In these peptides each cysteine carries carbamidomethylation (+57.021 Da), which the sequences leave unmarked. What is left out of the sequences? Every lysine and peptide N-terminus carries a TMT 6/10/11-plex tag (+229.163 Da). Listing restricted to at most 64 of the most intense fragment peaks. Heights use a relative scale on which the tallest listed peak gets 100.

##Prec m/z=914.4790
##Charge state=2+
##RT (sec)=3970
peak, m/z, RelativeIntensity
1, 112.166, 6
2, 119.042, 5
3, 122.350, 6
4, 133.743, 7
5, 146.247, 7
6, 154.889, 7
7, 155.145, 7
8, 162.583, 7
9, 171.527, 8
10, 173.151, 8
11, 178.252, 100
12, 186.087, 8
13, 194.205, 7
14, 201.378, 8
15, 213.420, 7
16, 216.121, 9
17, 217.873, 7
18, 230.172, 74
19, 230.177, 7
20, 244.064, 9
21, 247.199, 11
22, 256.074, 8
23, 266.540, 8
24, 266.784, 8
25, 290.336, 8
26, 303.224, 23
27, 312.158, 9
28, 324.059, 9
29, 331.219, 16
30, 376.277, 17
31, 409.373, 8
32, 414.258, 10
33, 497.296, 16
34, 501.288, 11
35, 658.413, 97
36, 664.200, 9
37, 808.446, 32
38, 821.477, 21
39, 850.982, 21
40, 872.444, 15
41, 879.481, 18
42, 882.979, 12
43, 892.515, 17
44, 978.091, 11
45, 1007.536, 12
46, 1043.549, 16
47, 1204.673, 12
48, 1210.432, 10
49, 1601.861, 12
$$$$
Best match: TM[Oxidation]M[Oxidation]PVDAYPGQK (confident, 99%)
Modified residues: oxidation on M2 and oxidation on M3
Precursor mass error: +6.7 ppm
Intensity explained: 40%
Neutral mass: 1826.943 Da
Peak identities:
230.172	intact tag
303.224	a1+
312.158	internal-PVD
331.219	b1+
376.277	y1+
414.258	b2-CH4SO+
658.413	y4+
821.477	y5+
872.444	b6-CH4SO+
892.515	y6+
1007.536	y7+

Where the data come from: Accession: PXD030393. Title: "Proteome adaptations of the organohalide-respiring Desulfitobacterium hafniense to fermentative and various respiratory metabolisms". Sample from Desulfitobacterium hafniense DCB-2. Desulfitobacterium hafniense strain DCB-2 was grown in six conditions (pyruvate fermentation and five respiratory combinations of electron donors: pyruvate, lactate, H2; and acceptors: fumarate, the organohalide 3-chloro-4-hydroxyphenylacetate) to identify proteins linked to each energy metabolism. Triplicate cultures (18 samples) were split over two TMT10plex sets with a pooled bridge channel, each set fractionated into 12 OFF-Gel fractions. Sample conditions: strain: DCB-2; material: cells; extract: OFF-Gel peptide fraction; fraction: 07. The proteins underwent trypsin digestion. The measurements used Orbitrap Fusion Lumos as the mass spectrometer and HCD for fragmentation.